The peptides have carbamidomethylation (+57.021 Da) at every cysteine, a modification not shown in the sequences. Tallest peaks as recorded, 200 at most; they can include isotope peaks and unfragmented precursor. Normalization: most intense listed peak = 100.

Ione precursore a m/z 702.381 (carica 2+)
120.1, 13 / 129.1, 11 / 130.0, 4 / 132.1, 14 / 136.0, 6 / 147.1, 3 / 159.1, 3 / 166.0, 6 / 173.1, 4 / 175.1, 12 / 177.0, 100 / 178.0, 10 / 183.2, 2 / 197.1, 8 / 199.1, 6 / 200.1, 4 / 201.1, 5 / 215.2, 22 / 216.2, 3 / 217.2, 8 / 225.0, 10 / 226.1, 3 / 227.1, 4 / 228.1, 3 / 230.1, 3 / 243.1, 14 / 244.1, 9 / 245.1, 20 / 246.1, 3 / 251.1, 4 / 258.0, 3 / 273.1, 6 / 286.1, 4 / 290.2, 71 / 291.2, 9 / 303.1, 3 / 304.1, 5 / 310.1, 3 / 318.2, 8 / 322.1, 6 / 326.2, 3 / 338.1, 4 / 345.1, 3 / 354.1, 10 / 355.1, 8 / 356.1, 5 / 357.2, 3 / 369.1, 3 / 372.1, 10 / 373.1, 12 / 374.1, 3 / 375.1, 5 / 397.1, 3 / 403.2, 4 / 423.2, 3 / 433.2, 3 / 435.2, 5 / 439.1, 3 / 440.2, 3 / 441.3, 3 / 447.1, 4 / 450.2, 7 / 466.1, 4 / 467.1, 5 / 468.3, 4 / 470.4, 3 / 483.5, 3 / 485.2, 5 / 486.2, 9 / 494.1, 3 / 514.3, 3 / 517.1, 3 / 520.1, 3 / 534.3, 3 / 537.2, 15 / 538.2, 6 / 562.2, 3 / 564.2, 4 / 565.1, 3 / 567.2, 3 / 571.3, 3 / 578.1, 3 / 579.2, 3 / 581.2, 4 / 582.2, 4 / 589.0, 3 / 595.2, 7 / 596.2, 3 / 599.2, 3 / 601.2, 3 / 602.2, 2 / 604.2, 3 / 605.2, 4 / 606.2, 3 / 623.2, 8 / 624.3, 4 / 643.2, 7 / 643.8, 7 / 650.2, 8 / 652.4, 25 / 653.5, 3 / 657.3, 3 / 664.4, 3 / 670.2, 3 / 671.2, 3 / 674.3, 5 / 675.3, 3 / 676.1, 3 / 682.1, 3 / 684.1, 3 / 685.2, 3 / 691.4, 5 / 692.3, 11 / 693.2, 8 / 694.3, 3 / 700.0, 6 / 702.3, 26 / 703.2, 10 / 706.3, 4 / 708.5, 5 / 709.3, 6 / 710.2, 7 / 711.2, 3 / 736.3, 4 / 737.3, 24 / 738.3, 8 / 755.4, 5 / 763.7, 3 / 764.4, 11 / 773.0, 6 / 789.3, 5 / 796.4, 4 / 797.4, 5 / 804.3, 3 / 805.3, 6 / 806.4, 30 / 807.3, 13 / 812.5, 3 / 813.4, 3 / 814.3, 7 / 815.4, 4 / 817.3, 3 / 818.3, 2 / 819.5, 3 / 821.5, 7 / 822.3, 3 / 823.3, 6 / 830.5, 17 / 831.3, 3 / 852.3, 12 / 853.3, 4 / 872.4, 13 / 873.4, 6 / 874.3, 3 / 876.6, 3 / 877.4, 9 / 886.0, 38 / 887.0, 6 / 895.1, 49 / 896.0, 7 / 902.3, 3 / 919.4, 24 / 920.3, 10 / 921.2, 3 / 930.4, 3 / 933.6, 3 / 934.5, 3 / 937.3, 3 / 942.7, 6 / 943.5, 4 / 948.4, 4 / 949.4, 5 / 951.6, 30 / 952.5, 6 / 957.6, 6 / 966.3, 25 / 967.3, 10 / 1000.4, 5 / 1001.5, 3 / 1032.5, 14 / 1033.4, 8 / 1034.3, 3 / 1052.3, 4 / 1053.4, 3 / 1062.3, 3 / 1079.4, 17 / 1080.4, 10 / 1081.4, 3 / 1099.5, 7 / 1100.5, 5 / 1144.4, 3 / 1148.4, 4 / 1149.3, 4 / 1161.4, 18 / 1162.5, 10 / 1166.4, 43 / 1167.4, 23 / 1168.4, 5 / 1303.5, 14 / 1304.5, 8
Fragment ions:
| m/z | ion |
|---|---|
| 120.1 | F immonium |
| 175.1 | y1 |
| 215.2 | a2 |
| 225.0 | b2-H2O |
| 243.1 | b2 |
| 304.1 | y2-H2O |
| 322.1 | y2 |
| 354.1 | b3-H2O |
| 372.1 | b3 |
| 435.2 | y3 |
| 467.1 | b4-H2O |
| 485.2 | b4 |
| 564.2 | y4 |
| 674.3 | y5-H2O |
| 692.3 | y5 |
| 806.4 | y6 |
| 807.3 | y6 iso1 |
| 919.4 | y7 |
| 920.3 | y7 iso1 |
| 1032.5 | y8 |
| 1033.4 | y8 iso1 |
| 1161.4 | y9 |
| 1162.5 | y9 iso1 |
Rank 1: EIELLNQEIFR
Confidence in the match: 99%
Modifications: none
Cleavages seen: 9 of 10
Measured neutral mass: 1402.747 Da
Order not fixed by the main ion series: E1-I2

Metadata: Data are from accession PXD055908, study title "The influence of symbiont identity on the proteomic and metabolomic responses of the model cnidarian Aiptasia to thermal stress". Species sampled: Exaiptasia diaphana. Recorded for this sample: material: host tissue fraction (symbionts removed). The sample was digested using trypsin. Spectra from Orbitrap Fusion Lumos, fragmentation method HCD. MS2 resolution: low (0.5 m/z tolerance).